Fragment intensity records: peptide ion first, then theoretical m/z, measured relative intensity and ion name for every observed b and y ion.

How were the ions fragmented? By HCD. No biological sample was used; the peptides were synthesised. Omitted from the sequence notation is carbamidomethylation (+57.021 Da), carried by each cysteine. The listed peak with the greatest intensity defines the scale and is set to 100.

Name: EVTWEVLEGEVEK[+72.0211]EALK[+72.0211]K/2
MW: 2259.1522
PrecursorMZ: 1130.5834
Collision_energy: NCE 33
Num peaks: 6
147.113 47 y1
229.118 79 b2
330.166 100 b3
347.229 90 y2
531.350 60 y4
1274.684 35 y10

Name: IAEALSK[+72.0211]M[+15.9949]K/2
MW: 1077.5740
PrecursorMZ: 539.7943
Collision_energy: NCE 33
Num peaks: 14
147.113 10 y1
185.128 100 b2
291.152 2 y4^2
294.148 30 y2
314.171 27 b3
347.694 9 y5^2
385.208 19 b4
494.264 21 y3
498.292 3 b5
581.296 75 y4
694.380 49 y5
765.417 58 y6
894.460 75 y7
965.497 64 y8

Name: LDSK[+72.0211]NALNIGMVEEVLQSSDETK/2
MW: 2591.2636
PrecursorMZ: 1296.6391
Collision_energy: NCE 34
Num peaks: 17
147.113 18 y1
229.118 22 b2
248.160 15 y2
630.309 18 b5
666.294 75 y6
701.346 36 b6
794.353 30 y7
907.437 67 y8
928.473 25 b8
1006.505 31 y9
1041.557 22 b9
1135.548 31 y10
1264.590 44 y11
1363.659 32 y12
1551.721 100 y14
1664.805 18 y15
1778.848 25 y16

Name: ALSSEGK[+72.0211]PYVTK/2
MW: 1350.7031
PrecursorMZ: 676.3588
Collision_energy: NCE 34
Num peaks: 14
147.113 9 y1
185.128 42 b2
248.160 22 y2
272.160 14 b3
347.229 14 y3
359.193 1 b4
510.292 5 y4
607.345 100 y5
745.373 2 b7
807.461 10 y6
864.483 34 y7
993.525 15 y8
1080.557 35 y9
1167.589 36 y10

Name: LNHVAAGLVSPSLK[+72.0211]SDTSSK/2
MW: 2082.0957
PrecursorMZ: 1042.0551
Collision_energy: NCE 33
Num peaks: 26
147.113 4 y1
234.145 7 y2
321.177 9 y3
365.193 100 b3
422.225 15 y4
464.262 36 b4
535.299 25 b5
537.251 5 y5
606.336 16 b6
624.284 26 y6
663.357 19 b7
776.441 14 b8
824.400 20 y7
875.510 12 b9
928.492 7 y18^2
937.484 6 y8
962.542 7 b10
1024.516 5 y9
1121.568 46 y10
1208.600 49 y11
1307.669 25 y12
1420.753 5 y13
1477.774 24 y14
1548.812 16 y15
1619.849 28 y16
1718.917 5 y17

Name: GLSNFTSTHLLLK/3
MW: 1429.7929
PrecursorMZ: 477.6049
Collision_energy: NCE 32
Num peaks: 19
147.113 86 y1
171.113 100 b2
187.144 6 y3^2
258.145 11 b3
260.197 36 y2
312.216 8 y5^2
362.739 4 y6^2
373.281 23 y3
406.255 17 y7^2
456.779 23 y8^2
486.365 10 y4
530.313 17 y9^2
587.335 7 y10^2
623.424 16 y5
630.851 54 y11^2
724.472 19 y6
811.504 68 y7
912.551 63 y8
1059.620 15 y9

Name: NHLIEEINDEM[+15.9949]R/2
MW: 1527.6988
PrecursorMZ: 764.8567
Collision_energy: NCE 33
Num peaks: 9
175.119 38 y1
252.109 63 b2
322.154 5 y2
365.193 43 b3
478.277 7 b4
607.320 100 b5
680.267 4 y5
1051.436 17 y8
1277.604 13 y10

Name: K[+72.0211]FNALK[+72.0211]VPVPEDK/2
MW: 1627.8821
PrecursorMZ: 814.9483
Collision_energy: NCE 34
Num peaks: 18
147.113 6 y1
262.140 18 y2
348.192 12 b2
391.182 2 y3
462.235 17 b3
488.235 100 y4
533.272 18 b4
587.304 4 y5
646.356 7 b5
684.356 52 y6
783.425 17 y7
846.472 3 b6
945.540 3 b7
983.541 12 y8
1096.625 7 y9
1167.662 6 y10
1281.705 9 y11
1428.773 2 y12

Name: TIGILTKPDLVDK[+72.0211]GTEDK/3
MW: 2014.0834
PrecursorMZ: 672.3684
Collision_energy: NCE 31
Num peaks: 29
147.113 28 y1
215.139 100 b2
262.140 15 y2
272.160 59 b3
275.129 3 y5^2
385.245 36 b4
391.182 5 y3
492.230 8 y4
538.777 2 y9^2
549.251 10 y5
633.869 1 b12^2
644.817 1 y11^2
708.864 23 y12^2
749.368 18 y6
759.388 12 y13^2
815.930 7 y14^2
864.395 22 y7
872.472 1 y15^2
900.983 91 y16^2
939.551 1 b9
957.525 4 y17^2
963.463 5 y8
1076.547 5 y9
1191.574 5 y10
1266.730 1 b12
1288.627 84 y11
1416.722 7 y12
1517.769 3 y13
1630.853 3 y14

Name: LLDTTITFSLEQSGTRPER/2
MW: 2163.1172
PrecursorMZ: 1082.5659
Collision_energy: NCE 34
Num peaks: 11
175.119 100 y1
227.175 26 b2
342.202 41 b3
401.214 58 y3
754.379 34 y13^2
802.417 13 y7
861.444 12 y15^2
911.968 98 y16^2
930.475 19 y8
969.482 21 y17^2
1059.518 18 y9

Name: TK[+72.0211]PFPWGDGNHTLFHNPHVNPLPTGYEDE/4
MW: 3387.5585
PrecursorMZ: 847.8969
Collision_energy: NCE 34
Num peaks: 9
148.060 30 y1
263.087 45 y2
302.171 100 b2
392.130 4 y3
399.224 7 b3
546.292 11 b4
641.304 9 b16^3
810.315 43 y7
1370.622 6 y12

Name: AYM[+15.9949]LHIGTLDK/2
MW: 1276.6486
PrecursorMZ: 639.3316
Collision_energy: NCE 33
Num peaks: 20
147.113 100 y1
235.108 51 b2
262.140 63 y2
375.224 19 y3
382.143 39 b3
392.222 20 y7^2
452.223 10 b8^2
476.271 18 y4
495.227 11 b4
522.281 35 y9^2
533.293 87 y5
603.813 16 y10^2
632.286 27 b5
646.377 78 y6
745.370 19 b6
783.436 91 y7
896.520 49 y8
903.439 12 b8
1043.555 20 y9
1131.550 10 b10

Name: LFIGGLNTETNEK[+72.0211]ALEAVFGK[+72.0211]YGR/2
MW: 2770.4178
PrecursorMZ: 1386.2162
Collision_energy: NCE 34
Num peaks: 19
175.119 16 y1
232.140 28 y2
261.160 44 b2
395.204 34 y3
488.287 10 b5
595.320 12 y4
601.371 8 b6
652.341 61 y5
799.410 100 y6
898.478 49 y7
969.515 85 y8
1098.558 63 y9
1211.642 62 y10
1282.679 73 y11
1482.795 35 y12
1611.838 18 y13
1725.881 25 y14
1826.928 23 y15
1955.971 10 y16